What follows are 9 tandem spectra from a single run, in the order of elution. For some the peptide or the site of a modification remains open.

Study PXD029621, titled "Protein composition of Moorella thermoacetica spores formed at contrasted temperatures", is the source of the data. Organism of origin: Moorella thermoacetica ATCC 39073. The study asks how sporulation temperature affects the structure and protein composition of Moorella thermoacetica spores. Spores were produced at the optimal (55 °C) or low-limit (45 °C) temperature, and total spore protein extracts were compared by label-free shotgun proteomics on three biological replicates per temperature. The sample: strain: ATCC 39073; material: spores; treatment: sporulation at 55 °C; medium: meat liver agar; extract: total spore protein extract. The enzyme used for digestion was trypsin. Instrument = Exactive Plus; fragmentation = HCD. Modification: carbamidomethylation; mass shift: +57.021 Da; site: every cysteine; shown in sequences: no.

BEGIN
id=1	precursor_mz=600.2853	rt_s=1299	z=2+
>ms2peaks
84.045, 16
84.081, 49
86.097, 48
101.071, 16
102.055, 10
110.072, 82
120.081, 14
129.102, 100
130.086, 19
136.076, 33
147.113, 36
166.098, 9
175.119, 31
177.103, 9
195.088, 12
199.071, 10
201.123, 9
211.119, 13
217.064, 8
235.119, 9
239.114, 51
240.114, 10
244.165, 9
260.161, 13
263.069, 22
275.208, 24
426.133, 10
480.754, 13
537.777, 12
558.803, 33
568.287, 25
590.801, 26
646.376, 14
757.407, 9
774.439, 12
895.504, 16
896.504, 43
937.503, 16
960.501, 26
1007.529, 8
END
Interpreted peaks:
ion	m/z
y1 +K	147.113
y2 +K	275.208
y5 +ELE	646.376
y6 +Q	774.439
y7 +Y	937.503
b2 +M[Oxidation]D	263.069
b3 +Y	426.133
y1-18	129.102
y1-17	130.086
y6-17	757.407
b2-64	199.071
prec-64^2	568.287
imm(E-18)	84.045
imm(K-17)	84.081
imm(L/I)	86.097
imm(Q)	101.071
imm(E)	102.055
imm(Y)	136.076
Rank 1: M[Oxidation]DYQELEKK
Match confidence: 99%
Other contenders: -
Formula: C51H82N12O19S | Explained intensity: 51% | Bonds covered: 5 of 8 | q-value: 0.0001 | Measured neutral mass: 1198.556 Da

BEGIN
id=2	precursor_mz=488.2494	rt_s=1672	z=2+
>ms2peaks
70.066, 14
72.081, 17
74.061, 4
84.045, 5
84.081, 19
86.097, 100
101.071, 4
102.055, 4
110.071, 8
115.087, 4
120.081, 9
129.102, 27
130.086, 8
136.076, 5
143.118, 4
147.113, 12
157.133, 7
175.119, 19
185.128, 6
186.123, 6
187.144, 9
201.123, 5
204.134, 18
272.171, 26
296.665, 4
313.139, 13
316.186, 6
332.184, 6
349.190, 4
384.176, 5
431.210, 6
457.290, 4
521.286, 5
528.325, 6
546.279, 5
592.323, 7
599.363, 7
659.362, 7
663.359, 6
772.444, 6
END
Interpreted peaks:
ion	m/z
y1 +R	175.119
y2 +P	272.171
b2 +LS	201.123
imm(P)	70.066
imm(E-18)	84.045
imm(L/I)	86.097
imm(E)	102.055
Rank 1: LSEM[Oxidation]NLPR
Match confidence: 90%
Other contenders: -
Formula: C40H70N12O14S | Explained intensity: 39% | Bonds covered: 3 of 7 | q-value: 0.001 | Measured neutral mass: 974.484 Da

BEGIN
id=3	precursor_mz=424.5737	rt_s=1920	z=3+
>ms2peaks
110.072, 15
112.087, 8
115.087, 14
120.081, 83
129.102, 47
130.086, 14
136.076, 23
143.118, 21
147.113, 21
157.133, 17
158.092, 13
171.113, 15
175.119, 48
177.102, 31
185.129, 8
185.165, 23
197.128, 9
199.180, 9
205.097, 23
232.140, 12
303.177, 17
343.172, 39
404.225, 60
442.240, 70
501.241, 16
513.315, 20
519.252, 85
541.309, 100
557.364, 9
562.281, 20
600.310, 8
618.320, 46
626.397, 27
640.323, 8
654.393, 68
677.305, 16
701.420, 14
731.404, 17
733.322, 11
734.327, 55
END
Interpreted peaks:
ion	m/z
y1 +R	175.119
y2 +G	232.140
y3 +A	303.177
y4 +T	404.225
y5 +D	519.252
y6 +V	618.320
y7 +L	731.404
b3 +RAD	343.172
b4 +V	442.240
b5 +V	541.309
b6 +L	654.393
y1-17	158.092
y5-18	501.241
y6-18	600.310
a5	513.315
a6	626.397
imm(R-17)	112.087
Rank 1: RADVVLVDTAGR
Match confidence: 99%
Other contenders: -
Formula: C53H94N18O18 | Explained intensity: 56% | Bonds covered: 9 of 11 | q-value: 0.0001 | Measured neutral mass: 1270.699 Da

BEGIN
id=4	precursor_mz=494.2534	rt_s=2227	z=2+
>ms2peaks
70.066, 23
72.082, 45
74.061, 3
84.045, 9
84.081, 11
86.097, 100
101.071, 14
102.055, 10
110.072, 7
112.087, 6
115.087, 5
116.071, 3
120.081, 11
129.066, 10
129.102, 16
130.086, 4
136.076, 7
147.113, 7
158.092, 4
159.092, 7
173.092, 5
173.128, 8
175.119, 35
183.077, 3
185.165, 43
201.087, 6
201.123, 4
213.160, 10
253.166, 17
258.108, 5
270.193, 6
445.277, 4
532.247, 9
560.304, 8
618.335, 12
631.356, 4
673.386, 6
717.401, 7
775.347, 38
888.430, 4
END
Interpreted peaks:
ion	m/z
y1 +R	175.119
y4 +NQD	532.247
y6 +GW	775.347
y7 +L	888.430
b2 +VL	213.160
y1-17	158.092
a2	185.165
imm(V)	72.082
imm(Q-17)	84.045
imm(L/I)	86.097
imm(Q)	101.071
imm(R-17)	112.087
imm(W)	159.092
Rank 1: VLGWNQDR
Match confidence: 99%
Other contenders: -
Formula: C43H66N14O13 | Explained intensity: 60% | Bonds covered: 4 of 7 | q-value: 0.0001 | Measured neutral mass: 986.492 Da

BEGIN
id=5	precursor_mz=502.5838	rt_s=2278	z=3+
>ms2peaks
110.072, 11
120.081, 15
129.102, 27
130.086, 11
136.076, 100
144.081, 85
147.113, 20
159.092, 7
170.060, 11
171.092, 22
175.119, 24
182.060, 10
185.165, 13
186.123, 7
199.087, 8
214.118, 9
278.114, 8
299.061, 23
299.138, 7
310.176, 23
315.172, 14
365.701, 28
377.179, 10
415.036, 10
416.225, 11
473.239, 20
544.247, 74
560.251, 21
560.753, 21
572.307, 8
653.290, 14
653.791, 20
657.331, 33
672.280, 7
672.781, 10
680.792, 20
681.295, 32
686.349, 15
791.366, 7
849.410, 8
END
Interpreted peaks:
ion	m/z
y1 +K	147.113
y2 +Y	310.176
y3 +Y	473.239
y4 +V	572.307
y5 +N	686.349
y6 +Y	849.410
b5	544.247
b6 +I	657.331
y1-18	129.102
y1-17	130.086
int YNV	377.179
imm(Y)	136.076
Rank 1: SNRADIYNVYYK
Match confidence: 99%
Other contenders: -
Formula: C68H100N18O21 | Explained intensity: 42% | Bonds covered: 7 of 11 | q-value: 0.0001 | Measured neutral mass: 1504.730 Da

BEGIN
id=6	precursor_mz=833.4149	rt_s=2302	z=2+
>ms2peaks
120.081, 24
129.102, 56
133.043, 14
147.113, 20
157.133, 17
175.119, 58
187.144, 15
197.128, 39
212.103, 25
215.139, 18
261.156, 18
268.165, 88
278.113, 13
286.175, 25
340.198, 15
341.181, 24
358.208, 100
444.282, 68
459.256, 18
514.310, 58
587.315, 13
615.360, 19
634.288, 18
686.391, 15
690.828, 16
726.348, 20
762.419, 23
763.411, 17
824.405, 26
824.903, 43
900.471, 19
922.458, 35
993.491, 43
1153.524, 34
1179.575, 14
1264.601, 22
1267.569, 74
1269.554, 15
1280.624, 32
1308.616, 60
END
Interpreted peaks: none made
Rank 1: unidentified
Measured neutral mass: 1664.815 Da

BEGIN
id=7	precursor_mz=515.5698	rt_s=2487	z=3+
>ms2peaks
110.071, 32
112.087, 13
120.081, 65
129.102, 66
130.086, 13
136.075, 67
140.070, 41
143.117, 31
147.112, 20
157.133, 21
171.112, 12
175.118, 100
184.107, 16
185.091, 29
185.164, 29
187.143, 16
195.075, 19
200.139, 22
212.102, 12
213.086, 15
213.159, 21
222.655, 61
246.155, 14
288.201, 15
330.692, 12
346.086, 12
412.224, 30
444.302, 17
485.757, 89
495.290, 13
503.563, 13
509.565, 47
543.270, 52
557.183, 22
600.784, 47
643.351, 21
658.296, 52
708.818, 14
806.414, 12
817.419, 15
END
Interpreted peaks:
ion	m/z
y1 +R	175.118
y3 +LR	444.302
y3^2	222.655
y5^2 +TD	330.692
y6^2 +Y	412.224
y7^2 +F	485.757
y8^2 +D	543.270
y9^2 +D	600.784
y10^2 +D	658.296
y11^2 +T	708.818
y5-17	643.351
y6-17	806.414
b2-18	212.102
b2-17	213.086
b5-18	557.183
prec-18^3	509.565
int DDD	346.086
imm(R-17)	112.087
imm(F)	120.081
imm(Y)	136.075
Rank 1: QTDDDFYTDLRR
Match confidence: 99%
Other contenders: -
Formula: C65H97N19O25 | Explained intensity: 62% | Bonds covered: 9 of 11 | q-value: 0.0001 | Measured neutral mass: 1543.688 Da

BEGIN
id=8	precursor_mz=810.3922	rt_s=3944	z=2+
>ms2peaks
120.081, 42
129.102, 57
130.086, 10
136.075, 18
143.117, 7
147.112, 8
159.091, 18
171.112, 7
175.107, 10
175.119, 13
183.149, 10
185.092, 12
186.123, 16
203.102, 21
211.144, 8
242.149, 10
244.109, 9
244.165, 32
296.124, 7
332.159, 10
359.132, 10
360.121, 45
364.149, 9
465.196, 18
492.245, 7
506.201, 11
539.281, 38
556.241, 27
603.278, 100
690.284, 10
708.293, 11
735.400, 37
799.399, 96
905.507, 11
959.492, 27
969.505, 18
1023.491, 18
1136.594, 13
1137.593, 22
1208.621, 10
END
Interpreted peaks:
ion	m/z
y1 +K	147.112
y2 +P	244.165
y5 +PM[Oxidation]D	603.278
y7 +PV	799.399
y9 +GI	969.505
b2 +TT	203.102
b4 +FD	465.196
b6 +WG	708.293
y1-18	129.102
y1-17	130.086
y5-64	539.281
y7-64	735.400
y9-64	905.507
b2-18	185.092
b3-18	332.159
b6-18	690.284
a2	175.107
int GI-28	143.117
int GI	171.112
int IP-28	183.149
int IP	211.144
int WG	244.109
int DWG	359.132
int PM[Oxidation]D	360.121
int TFD	364.149
int FDWG	506.201
int PVPM[Oxidation]D	556.241
imm(F)	120.081
imm(W)	159.091
Rank 1: TTFDWGIPVPM[Oxidation]DPK
Match confidence: 99%
Other contenders: -
Formula: C75H110N16O22S | Explained intensity: 81% | Bonds covered: 8 of 13 | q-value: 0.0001 | Measured neutral mass: 1618.770 Da

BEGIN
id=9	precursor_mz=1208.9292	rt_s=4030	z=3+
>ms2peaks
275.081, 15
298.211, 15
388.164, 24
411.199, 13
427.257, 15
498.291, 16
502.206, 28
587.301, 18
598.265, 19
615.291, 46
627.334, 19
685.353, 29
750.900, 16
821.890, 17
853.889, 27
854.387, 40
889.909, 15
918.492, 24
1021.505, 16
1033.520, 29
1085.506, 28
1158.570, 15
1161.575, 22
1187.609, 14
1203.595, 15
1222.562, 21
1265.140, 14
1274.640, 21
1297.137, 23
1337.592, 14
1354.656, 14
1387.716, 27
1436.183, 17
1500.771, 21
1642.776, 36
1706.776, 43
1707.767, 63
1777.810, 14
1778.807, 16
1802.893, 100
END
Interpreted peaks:
ion	m/z
y9	1085.506
y10 +H	1222.562
y14	1706.776
y14^2	853.889
y15 +A	1777.810
b3 +ALI	298.211
b4 +E	427.257
b5 +A	498.291
b6 +E	627.334
b8 +KY	918.492
b9 +D	1033.520
b13	1387.716
b14^2 +I	750.900
y9-64	1021.505
y10-64	1158.570
y14-64	1642.776
y14-64^2	821.890
b13-18^2	685.353
int CIN	388.164
y14^2 isotope	854.387
y14 isotope	1707.767
y15 isotope	1778.807
Rank 1: ALIEAEKYDGPSLIIAYAPCINHGINM[Oxidation]TYSQR
Match confidence: 90%
Other contenders: -
Formula: C160H250N42O50S2 | Explained intensity: 56% | Bonds covered: 12 of 31 | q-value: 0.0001 | Measured neutral mass: 3623.766 Da